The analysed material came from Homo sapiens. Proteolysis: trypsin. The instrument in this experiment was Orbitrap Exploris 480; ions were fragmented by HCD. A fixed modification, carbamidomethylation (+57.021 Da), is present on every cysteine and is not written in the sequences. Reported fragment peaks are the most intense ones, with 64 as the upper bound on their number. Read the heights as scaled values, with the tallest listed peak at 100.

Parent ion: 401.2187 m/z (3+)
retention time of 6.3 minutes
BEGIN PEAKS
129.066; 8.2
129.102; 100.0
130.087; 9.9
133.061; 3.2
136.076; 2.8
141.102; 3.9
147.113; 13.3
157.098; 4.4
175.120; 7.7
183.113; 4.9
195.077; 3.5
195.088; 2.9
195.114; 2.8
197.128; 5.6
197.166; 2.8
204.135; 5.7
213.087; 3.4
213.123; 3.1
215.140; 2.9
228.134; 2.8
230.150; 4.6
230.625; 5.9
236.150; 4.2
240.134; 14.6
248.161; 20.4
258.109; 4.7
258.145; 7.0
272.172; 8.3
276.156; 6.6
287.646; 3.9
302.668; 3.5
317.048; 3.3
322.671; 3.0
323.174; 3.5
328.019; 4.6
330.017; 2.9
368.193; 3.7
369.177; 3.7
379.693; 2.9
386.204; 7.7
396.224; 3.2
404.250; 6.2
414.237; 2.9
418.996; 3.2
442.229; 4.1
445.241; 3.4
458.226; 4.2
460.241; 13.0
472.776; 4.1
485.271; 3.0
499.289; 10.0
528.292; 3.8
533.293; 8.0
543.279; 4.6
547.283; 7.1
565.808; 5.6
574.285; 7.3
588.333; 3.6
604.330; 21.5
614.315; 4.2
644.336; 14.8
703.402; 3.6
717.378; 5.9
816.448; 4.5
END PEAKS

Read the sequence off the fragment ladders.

With a charge of 3+, the precursor at m/z 401.2187 amounts to 1200.634 Da as a neutral molecule.

Here is the y series, read from the C-terminus and starting from water plus a proton (19.018):
y1 147.113: +128.095 = K
y2 248.161: +101.048 = T
y4 460.241: +212.080 = a gap consistent with D + P
y5 588.333: +128.092 = K
y6 717.378: +129.045 = E
y7 816.448: +99.070 = V
Subtract the last y ion from the whole peptide (MH+): 385.19 = an unassigned stretch

With a proton (1.007) as the starting point, the b ladder from the N-terminus reads:
b? 129.066: +128.059 = a gap consistent with Q, or A + G
b? 258.109: +129.043 = E
b? 386.204: +128.095 = K
b? 485.271: +99.067 = V
b? 614.315: +129.044 = E

These singly charged ions give only part of the sequence: (128.059 Da)EKVEK(212.080 Da)TK.

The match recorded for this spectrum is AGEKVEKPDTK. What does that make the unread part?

AG accounts for the 128.059 gap (calc. 128.059).
PD accounts for the 212.080 gap (calc. 212.080).
Peptide mass: 1200.635 Da (calculated).

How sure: 99%
Peak assignments:
147.113 y_1
248.161 y_2
460.241 y_4
230.625 y_4++
588.333 y_5
717.378 y_6
816.448 y_7
472.776 y_8++
565.808 y_10++
129.066 b_2
258.109 b_3
386.204 b_4
485.271 b_5
614.315 b_6
129.102 y_1-H2O
130.087 y_1-NH3
230.150 y_2-H2O
442.229 y_4-H2O
528.292 y_9-H2O++
368.193 b_4-H2O
369.177 b_4-NH3
414.237 GEKV internal